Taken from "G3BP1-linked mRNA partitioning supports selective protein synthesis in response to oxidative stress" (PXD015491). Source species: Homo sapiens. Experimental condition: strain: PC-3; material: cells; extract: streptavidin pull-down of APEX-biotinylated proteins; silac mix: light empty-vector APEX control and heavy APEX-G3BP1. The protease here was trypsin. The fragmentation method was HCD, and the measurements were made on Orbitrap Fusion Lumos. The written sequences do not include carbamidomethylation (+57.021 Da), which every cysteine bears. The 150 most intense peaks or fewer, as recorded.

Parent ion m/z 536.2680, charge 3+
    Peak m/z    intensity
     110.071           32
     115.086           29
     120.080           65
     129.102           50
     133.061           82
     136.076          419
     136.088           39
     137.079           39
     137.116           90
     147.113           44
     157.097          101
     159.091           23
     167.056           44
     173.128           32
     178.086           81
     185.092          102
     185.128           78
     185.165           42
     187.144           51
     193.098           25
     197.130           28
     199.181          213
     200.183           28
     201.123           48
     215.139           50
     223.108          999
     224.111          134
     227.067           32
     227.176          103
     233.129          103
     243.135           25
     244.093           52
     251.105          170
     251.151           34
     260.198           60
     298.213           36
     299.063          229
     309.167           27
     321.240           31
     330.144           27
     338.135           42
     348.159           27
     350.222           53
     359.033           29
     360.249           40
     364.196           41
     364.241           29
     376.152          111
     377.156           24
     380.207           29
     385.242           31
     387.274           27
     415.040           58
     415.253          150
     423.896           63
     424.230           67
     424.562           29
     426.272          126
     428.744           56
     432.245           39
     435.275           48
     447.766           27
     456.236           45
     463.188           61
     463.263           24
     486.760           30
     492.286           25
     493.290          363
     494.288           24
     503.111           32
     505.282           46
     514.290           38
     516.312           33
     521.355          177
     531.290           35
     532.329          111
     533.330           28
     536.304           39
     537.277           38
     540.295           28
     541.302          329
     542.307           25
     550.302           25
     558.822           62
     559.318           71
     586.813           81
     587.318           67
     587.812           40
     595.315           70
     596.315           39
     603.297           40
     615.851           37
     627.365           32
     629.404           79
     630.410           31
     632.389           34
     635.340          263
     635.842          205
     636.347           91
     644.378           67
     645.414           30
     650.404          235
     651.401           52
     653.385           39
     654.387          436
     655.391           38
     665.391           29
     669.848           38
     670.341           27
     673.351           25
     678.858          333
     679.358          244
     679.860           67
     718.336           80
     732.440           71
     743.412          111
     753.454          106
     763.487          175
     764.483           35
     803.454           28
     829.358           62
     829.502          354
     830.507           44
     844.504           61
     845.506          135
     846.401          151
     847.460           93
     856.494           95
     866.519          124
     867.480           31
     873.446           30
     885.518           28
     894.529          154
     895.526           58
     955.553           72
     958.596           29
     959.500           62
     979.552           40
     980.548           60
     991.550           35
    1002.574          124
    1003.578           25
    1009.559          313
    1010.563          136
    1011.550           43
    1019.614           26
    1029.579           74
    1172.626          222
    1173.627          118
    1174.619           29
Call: SYSPYDMLESIR[+10.0083]K[+8.0142] (confident, 99%)
Mods: a heavy SILAC label on R12 and a heavy SILAC label on K13; Matched intensity: 43%; Cleavages seen: 9 of 12; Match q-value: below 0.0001; Observed mass: 1605.782 Da
Fragment matches: [(223.108, "a2"), (136.076, "immonium Y"), (678.858, "y11^2"), (1009.559, "y8"), (635.340, "y10^2"), (679.358, "y11^2+i"), (650.404, "y5"), (1172.626, "y9"), (635.842, "y10^2+i"), (521.355, "y4"), (763.487, "y6"), (251.105, "b2"), (894.529, "y7"), (1010.563, "y8+i"), (224.111, "a2+i"), (1173.627, "y9+i"), (376.152, "int. PYD"), (636.347, "y10^2+2i"), (137.116, "y1-H2O"), (586.813, "y9^2"), (718.336, "b12-NH3^2"), (424.230, "y10^3+i"), (679.860, "y11^2+2i"), (587.318, "y9^2+i"), (423.896, "y10^3"), (463.188, "int. SPYD"), (895.526, "y7+i"), (651.401, "y5+i"), (505.282, "y8^2"), (338.135, "b3"), (137.079, "immonium Y+i"), (669.848, "y11-H2O^2"), (991.550, "y8-H2O"), (632.389, "y5-H2O"), (321.240, "y2"), (424.562, "y10^3+2i"), (447.766, "y7^2"), (348.159, "int. YSP"), (670.341, "y11-NH3^2"), (377.156, "int. PYD+i")]